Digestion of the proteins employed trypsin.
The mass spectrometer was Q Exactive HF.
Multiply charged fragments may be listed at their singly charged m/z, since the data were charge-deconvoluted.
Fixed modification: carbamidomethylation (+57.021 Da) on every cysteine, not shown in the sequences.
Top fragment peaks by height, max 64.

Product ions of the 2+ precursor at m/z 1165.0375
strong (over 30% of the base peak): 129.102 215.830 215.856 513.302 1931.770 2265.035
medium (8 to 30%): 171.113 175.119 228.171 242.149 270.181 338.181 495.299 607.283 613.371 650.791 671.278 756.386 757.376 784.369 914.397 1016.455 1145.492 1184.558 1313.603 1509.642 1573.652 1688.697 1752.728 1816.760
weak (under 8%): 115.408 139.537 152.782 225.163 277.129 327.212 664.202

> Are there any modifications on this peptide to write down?
Yes. Mods: oxidation on M18.

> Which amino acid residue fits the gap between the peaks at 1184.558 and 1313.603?
The step is 129.045; glutamate (E) has residue mass 129.043 and matches it.

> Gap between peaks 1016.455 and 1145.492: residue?
The gap equals 129.037 and corresponds to glutamate (E), which has a residue mass of 129.043.

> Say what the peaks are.
175.12 (y1 +R), 338.18 (y2 +Y), 671.28 (y5 +GM(+15.99)E), 784.37 (y6 +I), 1184.56 (y10), 1313.60 (y11 +E), 1688.70 (y14 +DME), 1816.76 (y16 +GA), 1931.77 (y17 +D), 171.11 (b2 +GL), 270.18 (b3 +V), 513.30 (b5 +KD), 756.39 (b8 +GAD), 1016.46 (b10 +ME), 1145.49 (b11 +E), 607.28 (y5-64), 495.30 (b5-18), 228.17 (VK internal)

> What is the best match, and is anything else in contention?
GLVKDGADMEEGTLEIGM(+15.99)EYR (confidence 99%)

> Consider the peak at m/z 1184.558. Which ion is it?
The ion y10 accounts for m/z 1184.558: the last 10 residues (GTLEIGMEYR), charge 1+.

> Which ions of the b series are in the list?
b2, b3, b5, b8, b10 and b11.

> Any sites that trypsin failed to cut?
Count: 1. Location: after K4.